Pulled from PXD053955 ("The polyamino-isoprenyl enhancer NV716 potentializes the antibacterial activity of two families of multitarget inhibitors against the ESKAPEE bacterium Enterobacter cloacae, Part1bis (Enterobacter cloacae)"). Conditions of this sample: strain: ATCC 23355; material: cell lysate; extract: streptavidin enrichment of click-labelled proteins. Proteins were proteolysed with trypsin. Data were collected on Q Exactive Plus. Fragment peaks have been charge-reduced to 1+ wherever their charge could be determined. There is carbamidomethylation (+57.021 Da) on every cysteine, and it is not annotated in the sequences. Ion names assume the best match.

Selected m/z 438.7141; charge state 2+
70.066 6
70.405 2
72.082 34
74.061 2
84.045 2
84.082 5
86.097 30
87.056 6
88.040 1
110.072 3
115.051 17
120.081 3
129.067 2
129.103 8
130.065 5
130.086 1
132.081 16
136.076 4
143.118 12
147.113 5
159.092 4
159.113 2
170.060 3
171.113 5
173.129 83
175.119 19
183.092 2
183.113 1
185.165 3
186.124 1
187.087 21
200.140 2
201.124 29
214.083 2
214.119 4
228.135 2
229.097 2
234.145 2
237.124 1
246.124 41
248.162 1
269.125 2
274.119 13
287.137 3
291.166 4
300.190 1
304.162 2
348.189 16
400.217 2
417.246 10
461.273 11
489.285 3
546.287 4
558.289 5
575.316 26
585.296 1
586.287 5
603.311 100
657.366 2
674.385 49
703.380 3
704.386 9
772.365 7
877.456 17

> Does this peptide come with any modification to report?
No reportable modification.

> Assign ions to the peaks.
E-H2O immonium	84.045
L/I immonium	86.097
W immonium	159.092
y1	175.119
a2	246.124
b2	274.119
y2-NH3	287.137
y2	304.162
y3-NH3	400.217
y3	417.246
y4	546.287
y5-H2O	585.296
y5-NH3	586.287
y5	603.311
y6-NH3	772.365

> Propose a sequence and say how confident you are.
SWGEIER (99%)

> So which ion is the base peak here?
The peak at m/z 603.311 is the ion y5, which here means the last 5 residues (GEIER), charge 1+.